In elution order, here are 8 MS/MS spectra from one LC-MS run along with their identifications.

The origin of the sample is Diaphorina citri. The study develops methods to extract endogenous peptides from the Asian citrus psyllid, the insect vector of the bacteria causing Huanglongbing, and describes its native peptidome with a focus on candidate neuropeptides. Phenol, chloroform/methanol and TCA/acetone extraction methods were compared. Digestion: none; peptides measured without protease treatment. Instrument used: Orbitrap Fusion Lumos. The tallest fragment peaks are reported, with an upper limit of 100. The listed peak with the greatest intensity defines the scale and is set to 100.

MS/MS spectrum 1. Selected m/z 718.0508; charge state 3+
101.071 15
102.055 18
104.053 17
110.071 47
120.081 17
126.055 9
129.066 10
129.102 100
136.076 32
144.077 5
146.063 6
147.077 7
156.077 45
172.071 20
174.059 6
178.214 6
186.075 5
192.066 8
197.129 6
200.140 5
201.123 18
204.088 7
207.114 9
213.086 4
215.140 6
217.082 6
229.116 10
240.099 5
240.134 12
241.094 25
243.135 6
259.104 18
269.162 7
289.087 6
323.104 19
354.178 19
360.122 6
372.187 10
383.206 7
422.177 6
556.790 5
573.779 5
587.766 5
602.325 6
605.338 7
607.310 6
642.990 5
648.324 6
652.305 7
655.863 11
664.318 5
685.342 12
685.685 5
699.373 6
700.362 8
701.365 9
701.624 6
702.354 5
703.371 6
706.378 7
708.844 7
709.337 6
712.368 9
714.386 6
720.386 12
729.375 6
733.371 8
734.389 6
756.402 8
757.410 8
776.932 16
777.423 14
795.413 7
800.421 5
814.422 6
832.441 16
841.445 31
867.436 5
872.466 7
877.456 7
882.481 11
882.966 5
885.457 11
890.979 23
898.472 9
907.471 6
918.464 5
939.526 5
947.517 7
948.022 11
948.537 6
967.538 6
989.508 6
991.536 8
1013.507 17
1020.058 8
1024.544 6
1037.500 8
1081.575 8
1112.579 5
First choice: NGSLVELETKNNQTKLNLH - 0.99
Peaks accounted for:
* 101.071 = imm Q
* 102.055 = imm E
* 110.071 = imm H
* 144.077 = a(2)
* 156.077 = y(1)
* 172.071 = b(2)
* 240.134 = y(4)-NH3 2+
* 241.094 = b(3)-H2O
* 259.104 = b(3)
* 269.162 = y(2)
* 354.178 = b(4)-H2O
* 372.187 = b(4)
* 383.206 = y(3)
* 605.338 = y(10) 2+
* 655.863 = y(11) 2+
* 712.368 = parent-NH3 3+
* 720.386 = y(12) 2+
* 776.932 = y(13) 2+
* 832.441 = y(14)-H2O 2+
* 841.445 = y(14) 2+
* 890.979 = y(15) 2+
* 947.517 = y(16) 2+
* 948.022 = y(16) 2+ isotope
* 967.538 = y(8)
* 1081.575 = y(9)

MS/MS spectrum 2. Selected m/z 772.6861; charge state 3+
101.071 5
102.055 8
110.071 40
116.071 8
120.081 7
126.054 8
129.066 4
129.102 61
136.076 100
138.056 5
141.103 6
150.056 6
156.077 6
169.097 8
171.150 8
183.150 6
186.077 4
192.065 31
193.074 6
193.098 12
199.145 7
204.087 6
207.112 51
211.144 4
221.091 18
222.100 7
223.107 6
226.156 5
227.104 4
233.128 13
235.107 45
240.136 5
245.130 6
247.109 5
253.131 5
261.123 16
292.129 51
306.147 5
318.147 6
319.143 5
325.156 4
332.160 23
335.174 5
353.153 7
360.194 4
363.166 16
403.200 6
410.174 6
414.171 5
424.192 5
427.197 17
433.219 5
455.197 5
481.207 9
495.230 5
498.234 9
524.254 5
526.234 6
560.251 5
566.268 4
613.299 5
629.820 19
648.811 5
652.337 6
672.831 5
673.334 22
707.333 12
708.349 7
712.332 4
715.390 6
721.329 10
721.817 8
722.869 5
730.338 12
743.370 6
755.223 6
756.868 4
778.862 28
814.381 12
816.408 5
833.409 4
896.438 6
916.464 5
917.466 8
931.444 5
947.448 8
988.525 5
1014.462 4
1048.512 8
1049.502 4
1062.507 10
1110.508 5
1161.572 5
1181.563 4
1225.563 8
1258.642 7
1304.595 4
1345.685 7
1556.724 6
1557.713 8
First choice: YAGYAYAPYAYGGPKYYGSHP - 0.99
Peaks accounted for:
* 101.071 = AG-CO internal
* 110.071 = imm H
* 116.071 = y(1)
* 129.066 = AG internal
* 136.076 = imm Y
* 141.103 = AP-CO internal
* 169.097 = AP internal
* 193.098 = GY-CO internal
* 207.112 = a(2)
* 221.091 = GY internal
* 226.156 = PK internal
* 233.128 = PY-CO internal
* 235.107 = b(2)
* 253.131 = y(2)
* 261.123 = PY internal
* 292.129 = b(3)
* 306.147 = AYA internal
* 332.160 = YAP internal
* 353.153 = y(6)-H2O 2+
* 363.166 = AGYA internal
* 403.200 = AYAP internal
* 427.197 = a(4)
* 455.197 = b(4)
* 498.234 = a(5)
* 526.234 = b(5)
* 560.251 = y(5)
* 648.811 = y(12) 2+
* 721.329 = y(13)-H2O 2+
* 721.817 = y(13)-NH3 2+
* 730.338 = y(13) 2+
* 778.862 = y(14) 2+
* 814.381 = y(15) 2+
* 833.409 = y(7)-H2O
* 931.444 = y(17) 2+
* 1062.507 = y(10)
* 1225.563 = y(11)
* 1556.724 = y(14)

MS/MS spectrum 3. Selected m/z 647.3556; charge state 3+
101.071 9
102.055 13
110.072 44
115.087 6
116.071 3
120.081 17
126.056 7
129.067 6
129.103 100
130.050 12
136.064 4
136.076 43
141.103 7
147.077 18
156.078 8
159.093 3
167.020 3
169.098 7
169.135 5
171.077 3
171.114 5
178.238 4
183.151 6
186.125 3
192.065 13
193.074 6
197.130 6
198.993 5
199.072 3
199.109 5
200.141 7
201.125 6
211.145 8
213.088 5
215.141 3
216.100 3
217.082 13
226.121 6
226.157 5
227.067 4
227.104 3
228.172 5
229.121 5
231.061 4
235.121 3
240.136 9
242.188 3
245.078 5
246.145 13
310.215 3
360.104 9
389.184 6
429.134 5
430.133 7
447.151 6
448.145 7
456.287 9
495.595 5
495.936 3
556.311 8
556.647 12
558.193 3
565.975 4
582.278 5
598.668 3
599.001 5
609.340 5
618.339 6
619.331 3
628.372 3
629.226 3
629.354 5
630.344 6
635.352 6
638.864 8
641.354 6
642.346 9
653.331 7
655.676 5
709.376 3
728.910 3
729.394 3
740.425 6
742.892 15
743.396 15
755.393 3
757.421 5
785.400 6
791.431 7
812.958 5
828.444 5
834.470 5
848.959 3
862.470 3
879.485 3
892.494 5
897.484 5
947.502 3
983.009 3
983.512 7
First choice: TDVKALYEKGELHPLVQ - 0.99
Peaks accounted for:
* 101.071 = imm Q
* 102.055 = imm E
* 110.072 = imm H
* 129.067 = y(1)-H2O
* 130.050 = y(1)-NH3
* 136.076 = imm Y
* 147.077 = y(1)
* 199.072 = b(2)-H2O
* 217.082 = b(2)
* 229.121 = y(2)-NH3
* 246.145 = y(2)
* 310.215 = PLV internal
* 456.287 = y(4)
* 628.372 = b(6)
* 641.354 = parent-H2O 3+
* 742.892 = b(13) 2+
* 743.396 = b(13) 2+ isotope
* 791.431 = b(7)
* 812.958 = y(14) 2+
* 892.494 = y(8)

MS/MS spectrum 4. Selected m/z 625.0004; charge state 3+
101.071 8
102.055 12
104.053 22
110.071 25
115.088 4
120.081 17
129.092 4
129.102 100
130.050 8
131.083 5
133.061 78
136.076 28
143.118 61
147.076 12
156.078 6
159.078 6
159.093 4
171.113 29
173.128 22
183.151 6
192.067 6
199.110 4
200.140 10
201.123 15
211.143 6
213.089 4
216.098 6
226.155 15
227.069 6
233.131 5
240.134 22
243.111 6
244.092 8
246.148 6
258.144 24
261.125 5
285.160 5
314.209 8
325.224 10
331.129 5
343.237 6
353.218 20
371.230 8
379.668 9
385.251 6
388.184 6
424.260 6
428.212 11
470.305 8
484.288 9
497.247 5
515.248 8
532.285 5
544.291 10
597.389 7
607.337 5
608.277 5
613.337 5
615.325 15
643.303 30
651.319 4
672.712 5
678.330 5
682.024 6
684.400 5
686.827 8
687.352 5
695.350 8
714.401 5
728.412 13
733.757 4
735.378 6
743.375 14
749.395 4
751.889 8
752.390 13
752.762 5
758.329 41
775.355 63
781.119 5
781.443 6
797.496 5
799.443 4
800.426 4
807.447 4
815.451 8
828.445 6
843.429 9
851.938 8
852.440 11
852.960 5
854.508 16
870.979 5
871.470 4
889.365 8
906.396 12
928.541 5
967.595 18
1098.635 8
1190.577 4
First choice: GLSILAKNGLMPKSDSQN - 0.99
Peaks accounted for:
* 101.071 = imm Q
* 104.053 = imm M
* 133.061 = y(1)
* 143.118 = a(2)
* 171.113 = b(2)
* 173.128 = LS-CO internal
* 200.140 = AK internal
* 201.123 = LS internal
* 216.098 = SQ internal
* 226.155 = PK internal
* 240.134 = b(3)-H2O
* 243.111 = y(2)-H2O
* 244.092 = y(2)-NH3
* 258.144 = b(3)
* 314.209 = LSI internal
* 331.129 = y(3)-NH3
* 343.237 = a(4)
* 353.218 = b(4)-H2O
* 371.230 = b(4)
* 379.668 = y(7)-NH3 2+
* 388.184 = y(7) 2+
* 428.212 = PKSD internal
* 515.248 = PKSDS internal
* 643.303 = PKSDSQ internal
* 651.319 = y(12)-NH3 2+
* 686.827 = y(13)-NH3 2+
* 695.350 = y(13) 2+
* 743.375 = y(14)-NH3 2+
* 751.889 = y(14) 2+
* 752.390 = y(14) 2+ isotope
* 758.329 = y(7)-NH3
* 775.355 = y(7)
* 797.496 = b(8)
* 843.429 = y(16)-NH3 2+
* 851.938 = y(16) 2+
* 852.440 = y(16) 2+ isotope
* 854.508 = b(9)
* 870.979 = b(17) 2+
* 889.365 = y(8)-NH3
* 906.396 = y(8)
* 967.595 = b(10)
* 1098.635 = b(11)

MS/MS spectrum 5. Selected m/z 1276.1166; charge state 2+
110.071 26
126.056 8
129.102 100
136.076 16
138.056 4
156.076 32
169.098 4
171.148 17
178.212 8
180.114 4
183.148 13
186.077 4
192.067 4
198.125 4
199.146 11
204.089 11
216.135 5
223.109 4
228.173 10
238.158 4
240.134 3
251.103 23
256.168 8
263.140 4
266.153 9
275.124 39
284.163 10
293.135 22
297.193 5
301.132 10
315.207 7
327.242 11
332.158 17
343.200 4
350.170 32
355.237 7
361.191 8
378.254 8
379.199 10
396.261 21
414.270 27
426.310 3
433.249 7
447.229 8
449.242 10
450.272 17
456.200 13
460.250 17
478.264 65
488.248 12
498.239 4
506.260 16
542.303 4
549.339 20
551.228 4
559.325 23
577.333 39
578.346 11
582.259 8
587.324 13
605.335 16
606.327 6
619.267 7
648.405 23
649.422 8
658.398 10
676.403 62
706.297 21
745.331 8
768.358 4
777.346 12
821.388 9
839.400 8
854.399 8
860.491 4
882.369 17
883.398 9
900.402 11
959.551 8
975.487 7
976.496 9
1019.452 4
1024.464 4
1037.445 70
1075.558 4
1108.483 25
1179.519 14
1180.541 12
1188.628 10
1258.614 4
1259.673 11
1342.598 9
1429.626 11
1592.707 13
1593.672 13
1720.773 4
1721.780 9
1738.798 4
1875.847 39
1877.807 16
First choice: VVKSYVPSVYSYAAPYASYYHH - 0.99
Peaks accounted for:
* 110.071 = imm H
* 136.076 = imm Y
* 156.076 = y(1)
* 169.098 = AP internal
* 171.148 = a(2)
* 198.125 = KS-H2O internal
* 199.146 = b(2)
* 216.135 = KS internal
* 223.109 = SY-CO internal
* 228.173 = VK internal
* 240.134 = AAP internal
* 251.103 = SY internal
* 263.140 = YV internal
* 266.153 = VPS-H2O internal
* 275.124 = y(2)-H2O
* 284.163 = VPS internal
* 293.135 = y(2)
* 301.132 = YH internal
* 327.242 = b(3)
* 350.170 = SYV internal
* 379.199 = KSY internal
* 396.261 = b(4)-H2O
* 414.270 = b(4)
* 456.200 = y(3)
* 478.264 = VKSY internal
* 549.339 = a(5)
* 551.228 = SYYH internal
* 559.325 = b(5)-H2O
* 577.333 = b(5)
* 582.259 = PYASY internal
* 605.335 = b(11) 2+
* 619.267 = y(4)
* 648.405 = a(6)
* 658.398 = b(6)-H2O
* 676.403 = b(6)
* 706.297 = y(5)
* 777.346 = y(6)
* 860.491 = b(8)
* 959.551 = b(9)
* 1019.452 = y(8)-H2O
* 1037.445 = y(8)
* 1108.483 = y(9)
* 1179.519 = y(10)
* 1342.598 = y(11)
* 1429.626 = y(12)
* 1592.707 = y(13)
* 1875.847 = y(16)

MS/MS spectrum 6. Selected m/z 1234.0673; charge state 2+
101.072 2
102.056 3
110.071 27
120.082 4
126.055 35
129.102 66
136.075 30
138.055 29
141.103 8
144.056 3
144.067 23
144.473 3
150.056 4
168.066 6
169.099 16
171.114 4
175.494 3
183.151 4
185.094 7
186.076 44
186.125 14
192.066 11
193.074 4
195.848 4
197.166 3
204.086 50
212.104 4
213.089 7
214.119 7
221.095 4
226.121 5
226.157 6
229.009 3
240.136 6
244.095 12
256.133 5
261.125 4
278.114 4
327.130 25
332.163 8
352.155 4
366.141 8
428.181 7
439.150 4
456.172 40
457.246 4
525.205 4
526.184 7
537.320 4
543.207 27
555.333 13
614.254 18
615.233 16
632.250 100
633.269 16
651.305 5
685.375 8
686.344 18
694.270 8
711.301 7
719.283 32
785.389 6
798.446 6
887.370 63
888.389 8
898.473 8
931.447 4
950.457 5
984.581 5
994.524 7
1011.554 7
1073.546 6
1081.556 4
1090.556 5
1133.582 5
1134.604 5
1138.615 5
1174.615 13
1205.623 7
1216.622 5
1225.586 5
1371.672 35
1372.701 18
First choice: NVNKVDDLIYEYNPASPDNESA - 0.90
Peaks accounted for:
* 102.056 = imm E
* 136.075 = imm Y
* 186.125 = a(2)
* 214.119 = b(2)
* 256.133 = PAS internal
* 327.130 = PDN internal
* 456.172 = PDNE internal
* 537.320 = b(5)-H2O
* 543.207 = PDNES internal
* 555.333 = b(5)
* 615.233 = y(6)-NH3
* 632.250 = y(6)
* 719.283 = y(7)
* 785.389 = b(7)
* 887.370 = y(9)
* 898.473 = b(8)
* 994.524 = b(9)-NH3
* 1011.554 = b(9)
* 1174.615 = b(10)

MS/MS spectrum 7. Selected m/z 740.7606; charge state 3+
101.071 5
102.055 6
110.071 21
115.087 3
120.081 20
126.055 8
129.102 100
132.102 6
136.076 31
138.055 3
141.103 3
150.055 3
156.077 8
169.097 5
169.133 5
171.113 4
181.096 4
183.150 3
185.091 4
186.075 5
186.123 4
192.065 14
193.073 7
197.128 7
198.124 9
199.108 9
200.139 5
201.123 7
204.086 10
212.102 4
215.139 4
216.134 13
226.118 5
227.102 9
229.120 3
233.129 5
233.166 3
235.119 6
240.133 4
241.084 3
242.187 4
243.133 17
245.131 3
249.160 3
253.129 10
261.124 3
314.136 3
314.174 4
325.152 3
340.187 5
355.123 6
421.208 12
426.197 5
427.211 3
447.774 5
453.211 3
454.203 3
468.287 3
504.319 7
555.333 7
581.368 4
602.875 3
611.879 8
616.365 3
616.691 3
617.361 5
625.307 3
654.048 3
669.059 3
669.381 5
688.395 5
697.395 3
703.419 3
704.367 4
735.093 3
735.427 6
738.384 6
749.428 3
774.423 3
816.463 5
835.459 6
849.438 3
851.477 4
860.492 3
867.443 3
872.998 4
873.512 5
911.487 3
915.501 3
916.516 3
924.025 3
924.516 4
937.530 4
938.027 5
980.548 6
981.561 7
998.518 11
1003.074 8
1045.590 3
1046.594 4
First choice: KSPELKIANKIYFAKDIEL - 0.99
Peaks accounted for:
* 102.055 = imm E
* 120.081 = imm F
* 132.102 = y(1)
* 136.076 = imm Y
* 198.124 = b(2)-H2O
* 199.108 = b(2)-NH3
* 216.134 = b(2)
* 243.133 = y(2)-H2O
* 314.136 = SPE internal
* 340.187 = PEL internal
* 555.333 = b(10) 2+
* 581.368 = PELKI internal
* 602.875 = b(11)-H2O 2+
* 611.879 = b(11) 2+
* 617.361 = y(5)
* 688.395 = y(6)
* 704.367 = y(12)-NH3 2+
* 735.093 = parent-NH3 3+
* 735.427 = parent-NH3 3+ isotope
* 835.459 = y(7)
* 915.501 = b(16)-NH3 2+
* 924.025 = b(16) 2+
* 980.548 = b(17) 2+
* 981.561 = b(9)
* 998.518 = y(8)
* 1003.074 = y(17) 2+
* 1046.594 = y(18) 2+

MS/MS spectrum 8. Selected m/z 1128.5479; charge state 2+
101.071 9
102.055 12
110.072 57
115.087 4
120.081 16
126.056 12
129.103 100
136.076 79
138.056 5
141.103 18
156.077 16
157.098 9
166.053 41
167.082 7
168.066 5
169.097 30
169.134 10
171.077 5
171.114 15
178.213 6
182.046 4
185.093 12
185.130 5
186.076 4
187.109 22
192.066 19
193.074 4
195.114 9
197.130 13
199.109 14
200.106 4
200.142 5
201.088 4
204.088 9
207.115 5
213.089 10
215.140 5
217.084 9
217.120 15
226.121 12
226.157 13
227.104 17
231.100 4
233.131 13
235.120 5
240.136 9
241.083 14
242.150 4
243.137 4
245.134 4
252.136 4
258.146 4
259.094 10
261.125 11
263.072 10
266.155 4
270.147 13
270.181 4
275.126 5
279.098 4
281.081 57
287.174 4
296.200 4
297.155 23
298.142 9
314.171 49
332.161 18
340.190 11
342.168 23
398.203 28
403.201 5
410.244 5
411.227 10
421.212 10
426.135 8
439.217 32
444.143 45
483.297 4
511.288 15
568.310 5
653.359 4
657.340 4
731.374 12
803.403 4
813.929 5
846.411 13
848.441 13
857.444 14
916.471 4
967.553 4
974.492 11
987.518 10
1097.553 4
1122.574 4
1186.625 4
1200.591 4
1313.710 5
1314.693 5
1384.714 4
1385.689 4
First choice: TPAQLGYDKPELALESVYDM[+15.9949] - 0.90
Peaks accounted for:
* 101.071 = imm Q
* 102.055 = imm E
* 136.076 = imm Y
* 166.053 = y(1)
* 171.114 = a(2)
* 199.109 = b(2)
* 217.084 = y(2)-CH4SO
* 242.150 = a(3)
* 252.136 = b(3)-H2O
* 263.072 = y(2)-H2O
* 270.147 = b(3)
* 281.081 = y(2)
* 297.155 = PAQ internal
* 314.171 = ELA internal
* 340.190 = PEL internal
* 398.203 = b(4)
* 411.227 = PELA internal
* 426.135 = y(3)-H2O
* 444.143 = y(3)
* 483.297 = a(5)
* 511.288 = b(5)
* 568.310 = b(6)
* 657.340 = b(12) 2+
* 731.374 = b(7)
* 813.929 = b(15) 2+
* 846.411 = b(8)
* 848.441 = b(16)-H2O 2+
* 857.444 = b(16) 2+
* 974.492 = b(9)
* 1200.591 = b(11)
* 1384.714 = b(13)